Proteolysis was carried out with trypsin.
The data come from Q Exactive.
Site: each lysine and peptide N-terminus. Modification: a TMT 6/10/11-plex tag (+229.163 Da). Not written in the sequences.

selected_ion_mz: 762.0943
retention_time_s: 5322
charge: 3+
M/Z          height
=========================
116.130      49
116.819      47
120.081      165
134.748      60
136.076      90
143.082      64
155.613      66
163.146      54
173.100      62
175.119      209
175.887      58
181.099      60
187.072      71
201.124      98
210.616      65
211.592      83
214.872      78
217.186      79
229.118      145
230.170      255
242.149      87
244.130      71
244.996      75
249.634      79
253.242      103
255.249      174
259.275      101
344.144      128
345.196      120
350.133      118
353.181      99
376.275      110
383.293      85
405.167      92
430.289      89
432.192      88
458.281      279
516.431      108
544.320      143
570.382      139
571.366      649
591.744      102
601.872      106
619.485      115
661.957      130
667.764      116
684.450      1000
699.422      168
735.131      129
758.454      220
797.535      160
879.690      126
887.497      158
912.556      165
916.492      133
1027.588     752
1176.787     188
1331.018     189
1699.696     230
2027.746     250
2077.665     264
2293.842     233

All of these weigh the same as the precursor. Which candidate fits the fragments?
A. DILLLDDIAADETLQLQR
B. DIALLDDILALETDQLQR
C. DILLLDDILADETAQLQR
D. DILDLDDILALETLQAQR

A - DILLLDDIAADETLQLQR. Per candidate, the matched b and y ions number 11 for A, 4 for B, 9 for C and 4 for D.

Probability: 99%
Peak labels: 143.082 int AA, 175.119 y1, 187.072 int AD, 201.124 int LD-28, 229.118 int LD, 230.170 whole tag, 242.149 int LQ, 344.144 int LDD, 345.196 b1, 430.289 a2, 458.281 b2, 544.320 y4, 571.366 b3, 684.450 b4, 758.454 y6, 797.535 b5, 887.497 y7, 912.556 b6, 1027.588 b7